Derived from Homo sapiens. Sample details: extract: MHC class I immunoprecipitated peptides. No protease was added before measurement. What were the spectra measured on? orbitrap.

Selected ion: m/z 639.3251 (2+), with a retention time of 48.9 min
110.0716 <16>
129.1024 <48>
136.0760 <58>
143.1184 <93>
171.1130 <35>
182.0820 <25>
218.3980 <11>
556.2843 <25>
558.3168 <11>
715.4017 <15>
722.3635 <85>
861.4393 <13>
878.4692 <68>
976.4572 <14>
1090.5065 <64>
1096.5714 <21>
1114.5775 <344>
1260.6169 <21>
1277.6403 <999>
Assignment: AVNDRPTWRY
Certainty: 90%
Could also be: none found
Monoisotopic mass: 1276.6313 Da
Protein's organism: Homo sapiens
Peaks accounted for: 1277.6403 = prec, 143.1184 = a2, 722.3635 = y5, 878.4692 = y6, 1090.5065 = y8-NH3, 136.0760 = imm Y, 171.1130 = b2, 556.2843 = b5, 182.0820 = y1, 1096.5714 = b9, 976.4572 = y7-NH3, 861.4393 = y6-NH3